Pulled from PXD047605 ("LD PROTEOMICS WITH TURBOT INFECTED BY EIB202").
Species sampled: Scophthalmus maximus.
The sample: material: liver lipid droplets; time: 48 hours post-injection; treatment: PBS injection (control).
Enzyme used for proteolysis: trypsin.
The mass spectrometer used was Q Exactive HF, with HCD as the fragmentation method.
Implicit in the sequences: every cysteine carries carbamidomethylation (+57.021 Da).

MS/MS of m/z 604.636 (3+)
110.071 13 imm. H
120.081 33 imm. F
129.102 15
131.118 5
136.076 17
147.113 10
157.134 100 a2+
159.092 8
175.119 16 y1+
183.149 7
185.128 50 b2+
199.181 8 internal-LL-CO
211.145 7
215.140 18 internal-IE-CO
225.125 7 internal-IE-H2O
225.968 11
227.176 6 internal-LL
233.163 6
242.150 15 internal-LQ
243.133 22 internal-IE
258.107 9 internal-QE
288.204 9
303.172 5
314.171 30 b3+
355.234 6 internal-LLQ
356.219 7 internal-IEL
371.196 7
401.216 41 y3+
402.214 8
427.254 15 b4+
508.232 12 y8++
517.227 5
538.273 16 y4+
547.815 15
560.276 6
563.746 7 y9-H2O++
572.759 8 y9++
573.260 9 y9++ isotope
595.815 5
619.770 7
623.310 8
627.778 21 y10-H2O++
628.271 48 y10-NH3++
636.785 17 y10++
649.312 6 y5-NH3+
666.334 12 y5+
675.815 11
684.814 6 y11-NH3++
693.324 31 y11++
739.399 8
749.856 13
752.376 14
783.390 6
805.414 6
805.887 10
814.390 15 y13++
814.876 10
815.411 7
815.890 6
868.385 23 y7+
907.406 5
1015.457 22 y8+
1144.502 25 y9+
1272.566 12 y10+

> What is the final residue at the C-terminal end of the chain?
R, arginine.

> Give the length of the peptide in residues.
15 residues in total.

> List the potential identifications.
AIELLQEFSDQHPER (prob. 0.99)

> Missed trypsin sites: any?
Count: 0.

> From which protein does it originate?
Signal recognition particle subunit SRP72 (SRP72, A0A8D3CP59), residues 356 to 370 (other genes whose proteins hold it: 2).

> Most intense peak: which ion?
The peak at m/z 157.134 is a2+: the first 2 residues (AI), charge 1+, minus CO.

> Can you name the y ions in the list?
y1, y3, y4, y5, y7, y8, y9, y10, y11 and y13.